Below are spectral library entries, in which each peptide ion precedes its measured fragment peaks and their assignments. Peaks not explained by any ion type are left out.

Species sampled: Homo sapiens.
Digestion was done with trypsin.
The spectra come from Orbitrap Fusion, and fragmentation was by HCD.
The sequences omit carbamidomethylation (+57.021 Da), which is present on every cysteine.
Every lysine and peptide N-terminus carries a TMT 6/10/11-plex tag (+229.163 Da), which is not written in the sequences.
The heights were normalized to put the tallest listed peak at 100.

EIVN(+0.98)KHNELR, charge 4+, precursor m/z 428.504
110.07:100.0 imm(H)
158.09:7.1 y1-17
175.12:29.3 y1
230.17:82.5 cleaved tag
244.09:6.2 int(NE)
252.11:4.3 int(HN)
271.18:7.3 y2-17
288.20:41.7 y2
326.16:5.6 y5-17^2
331.22:12.7 a1
334.68:26.0 y5^2
342.54:14.9 y6^3
359.21:80.5 b1
380.88:8.2 y7^3
394.24:6.4 b6^3
399.24:5.1 y3-18
417.25:24.3 y3
424.25:11.8 precursor-17^4
424.50:7.0 precursor-17^4 13C
432.26:5.1 b7^3
432.59:5.6 b7^3 13C
444.30:22.4 a2
472.30:85.5 b2
475.27:4.2 b8^3
475.60:4.5 b8^3 13C
513.31:23.3 y6^2
514.26:13.4 y4-17
522.33:91.2 b5^2
531.29:83.0 y4
543.37:4.0 a3
562.31:13.1 y7-17^2
570.82:50.4 y7^2
571.37:17.0 b3
590.86:6.9 b6^2
620.35:12.1 y8^2
668.35:17.1 y5
676.90:4.7 y9^2
686.39:56.7 b4
Reliability: very high